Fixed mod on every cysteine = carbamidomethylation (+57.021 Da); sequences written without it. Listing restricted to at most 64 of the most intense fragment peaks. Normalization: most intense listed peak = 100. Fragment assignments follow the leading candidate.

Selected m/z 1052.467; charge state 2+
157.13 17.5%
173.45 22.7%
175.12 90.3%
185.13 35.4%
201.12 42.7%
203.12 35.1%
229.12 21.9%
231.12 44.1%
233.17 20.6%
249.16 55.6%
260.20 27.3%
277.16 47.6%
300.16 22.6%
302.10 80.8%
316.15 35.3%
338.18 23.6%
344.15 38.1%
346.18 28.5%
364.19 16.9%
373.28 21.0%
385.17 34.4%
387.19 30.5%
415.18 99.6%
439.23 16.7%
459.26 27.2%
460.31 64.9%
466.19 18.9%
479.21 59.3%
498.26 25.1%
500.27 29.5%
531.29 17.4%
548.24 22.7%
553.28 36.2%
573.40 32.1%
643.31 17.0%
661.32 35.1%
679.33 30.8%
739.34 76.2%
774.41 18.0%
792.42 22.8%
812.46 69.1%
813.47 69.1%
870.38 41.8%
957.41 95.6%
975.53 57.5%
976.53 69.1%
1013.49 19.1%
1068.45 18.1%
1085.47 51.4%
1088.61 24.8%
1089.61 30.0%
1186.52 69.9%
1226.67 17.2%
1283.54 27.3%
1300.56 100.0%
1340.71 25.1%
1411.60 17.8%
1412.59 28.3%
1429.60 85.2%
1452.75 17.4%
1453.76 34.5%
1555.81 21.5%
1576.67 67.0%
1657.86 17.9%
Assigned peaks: y1+ at 175.12; y2+ at 338.18; y3+ at 439.23; y4+ at 553.28; y6+ at 739.34; y7+ at 870.38; y8+ at 957.41; y9+ at 1085.47; y10+ at 1186.52; y11+ at 1300.56; y12+ at 1429.60; y13+ at 1576.67; b2+ at 185.13; b3+ at 300.16; b4+ at 415.18; y9-NH3+ at 1068.45; y11-NH3+ at 1283.54; y12-H2O+ at 1411.60; y12-NH3+ at 1412.59; a2+ at 157.13; a4+ at 387.19; int. DL-CO at 201.12; int. DL at 229.12; int. ADD at 302.10; int. DDL at 344.15
Top hit: IADDLFENTQSMGENTYR
Chance of being right: 99%
PTMs: none | Formula: C88H134N24O34S | Monoisotopic mass: 2102.9215 Da | Share of listed intensity explained: 49% | Backbone bonds with an ion: 15 of 17 | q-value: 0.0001 | From protein: Uncharacterized protein (HMPREF0397_1798, D5RF13) | Organism: Fusobacterium nucleatum | Neutral mass: 2102.919 Da | Order taken from the database: I1-A2, G13-E14

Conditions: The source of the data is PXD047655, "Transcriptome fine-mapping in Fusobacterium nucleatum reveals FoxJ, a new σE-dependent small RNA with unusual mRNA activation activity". Biological source: Fusobacterium nucleatum subsp. nucleatum ATCC 23726. The sample: strain: ATCC 23726; material: cells; genome: NZ_CP028109.1. The peptides result from digestion with trypsin. Setup: Orbitrap Fusion, HCD.